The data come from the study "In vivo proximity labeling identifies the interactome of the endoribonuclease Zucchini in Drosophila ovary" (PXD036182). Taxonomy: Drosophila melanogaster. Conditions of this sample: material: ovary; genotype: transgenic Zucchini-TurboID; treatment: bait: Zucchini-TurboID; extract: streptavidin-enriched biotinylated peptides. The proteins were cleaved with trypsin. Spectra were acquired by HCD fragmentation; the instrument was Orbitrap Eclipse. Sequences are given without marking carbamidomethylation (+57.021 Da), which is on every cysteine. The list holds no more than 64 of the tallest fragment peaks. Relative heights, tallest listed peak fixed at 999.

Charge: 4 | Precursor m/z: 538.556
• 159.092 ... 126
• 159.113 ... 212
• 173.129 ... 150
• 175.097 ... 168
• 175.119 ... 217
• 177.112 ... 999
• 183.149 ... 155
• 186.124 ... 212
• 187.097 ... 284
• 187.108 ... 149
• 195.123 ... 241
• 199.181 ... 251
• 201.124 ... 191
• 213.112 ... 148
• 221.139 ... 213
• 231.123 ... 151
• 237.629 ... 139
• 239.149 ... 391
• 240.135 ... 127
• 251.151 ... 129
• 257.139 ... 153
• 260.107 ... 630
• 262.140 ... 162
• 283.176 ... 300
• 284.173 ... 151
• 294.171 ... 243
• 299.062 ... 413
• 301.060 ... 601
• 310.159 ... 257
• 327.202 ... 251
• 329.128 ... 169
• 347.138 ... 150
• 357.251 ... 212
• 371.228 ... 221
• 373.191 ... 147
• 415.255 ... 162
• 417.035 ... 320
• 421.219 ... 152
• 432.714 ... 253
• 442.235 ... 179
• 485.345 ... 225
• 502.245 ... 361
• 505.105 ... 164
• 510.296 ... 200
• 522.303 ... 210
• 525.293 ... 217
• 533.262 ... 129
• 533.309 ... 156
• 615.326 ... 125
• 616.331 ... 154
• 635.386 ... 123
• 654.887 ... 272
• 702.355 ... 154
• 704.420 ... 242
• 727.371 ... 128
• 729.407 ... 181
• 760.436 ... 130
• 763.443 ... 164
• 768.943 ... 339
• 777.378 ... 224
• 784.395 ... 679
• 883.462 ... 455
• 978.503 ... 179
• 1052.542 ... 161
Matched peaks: 357.251 (y3) | 485.345 (y4) | 763.443 (y6) | 654.887 (y10++) | 704.420 (y11++) | 768.943 (y12++) | 502.245 (b5) | 615.326 (b6) | 760.436 (y12-NH3++)
Suggested sequence: AAKCAIEVYIRLYDKPLK
Chance of being right: 90%
Formula: C99H163N25O26S
Theoretical neutral mass: 2150.1922 Da
Intensity explained: 14%
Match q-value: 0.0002
Source protein: N(Alpha)-acetyltransferase 15/16, isoform A (Naa15-16, Q9VWI2)
Precursor neutral mass: 2150.195 Da
Order not fixed by the main ion series: A1-A5, Y9-L12, Y13-D14, P16-K18